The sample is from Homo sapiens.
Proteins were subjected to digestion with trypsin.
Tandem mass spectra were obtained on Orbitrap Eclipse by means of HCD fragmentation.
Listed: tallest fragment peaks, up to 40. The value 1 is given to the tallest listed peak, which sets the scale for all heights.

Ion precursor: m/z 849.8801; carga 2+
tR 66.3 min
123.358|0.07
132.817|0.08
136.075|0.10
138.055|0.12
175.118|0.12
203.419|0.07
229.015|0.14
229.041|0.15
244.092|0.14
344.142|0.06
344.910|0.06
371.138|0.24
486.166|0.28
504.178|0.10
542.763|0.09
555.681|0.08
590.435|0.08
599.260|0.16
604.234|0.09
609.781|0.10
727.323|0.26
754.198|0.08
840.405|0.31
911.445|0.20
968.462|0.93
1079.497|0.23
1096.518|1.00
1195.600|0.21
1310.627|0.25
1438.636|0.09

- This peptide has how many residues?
  14 residues long.

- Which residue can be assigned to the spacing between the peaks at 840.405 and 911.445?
  The two peaks differ by 71.040; this matches alanine (A), residue mass 71.037.

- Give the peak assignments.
  136.075,immonium Y
175.118,y1
244.092,int(QD)
371.138,b3-H2O
486.166,b4-H2O
504.178,b4
599.260,y4
727.323,y5
840.405,y6
911.445,y7
968.462,y8
1079.497,y9-NH3
1096.518,y9
1195.600,y10
1310.627,y11

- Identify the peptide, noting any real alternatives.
  EMQDVQGALQC(cam)YTR
ID confidence: 0.99

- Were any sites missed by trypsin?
  It has none.

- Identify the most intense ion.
  For m/z 1096.518, the assignment is y9: the last 9 residues (QGALQCYTR), charge 1+.

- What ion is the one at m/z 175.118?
  m/z 175.118, ion y1, the last residue (R), charge 1+.

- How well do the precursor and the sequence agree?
  Calculated m/z: 849.8823; error: -2.6 ppm.